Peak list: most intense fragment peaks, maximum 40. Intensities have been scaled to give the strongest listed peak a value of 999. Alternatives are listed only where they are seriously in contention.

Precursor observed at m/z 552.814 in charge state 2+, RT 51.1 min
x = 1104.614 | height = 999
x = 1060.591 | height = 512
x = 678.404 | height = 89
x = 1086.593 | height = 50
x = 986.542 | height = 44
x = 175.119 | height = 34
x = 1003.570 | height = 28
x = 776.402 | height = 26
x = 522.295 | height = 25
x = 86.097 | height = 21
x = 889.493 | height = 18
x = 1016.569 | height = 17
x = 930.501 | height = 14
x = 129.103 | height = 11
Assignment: TPIDRVFTR
Confidence in the match: 99%
Could also be: n/a
PTMs: none
Intensity explained: 69%
Bonds covered: 4 of 8
Neutral mass: 1103.613 Da
Fragment annotation:
x = 1104.614 | height = 999 | ion = precursor
x = 1060.591 | height = 512 | ion = ?
x = 678.404 | height = 89 | ion = y5
x = 1086.593 | height = 50 | ion = ?
x = 986.542 | height = 44 | ion = y8-NH3
x = 175.119 | height = 34 | ion = y1
x = 1003.570 | height = 28 | ion = y8
x = 776.402 | height = 26 | ion = y6-NH3
x = 522.295 | height = 25 | ion = y4
x = 86.097 | height = 21 | ion = imm L/I
x = 889.493 | height = 18 | ion = y7-NH3
x = 1016.569 | height = 17 | ion = ?
x = 930.501 | height = 14 | ion = b8
x = 129.103 | height = 11 | ion = ?

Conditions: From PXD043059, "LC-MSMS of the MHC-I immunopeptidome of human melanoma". The sample was taken from Homo sapiens. Sample details: extract: MHC class I immunoprecipitated peptides. Was there a digestion step? No, the peptides were measured without protease treatment. What were the spectra measured on? orbitrap.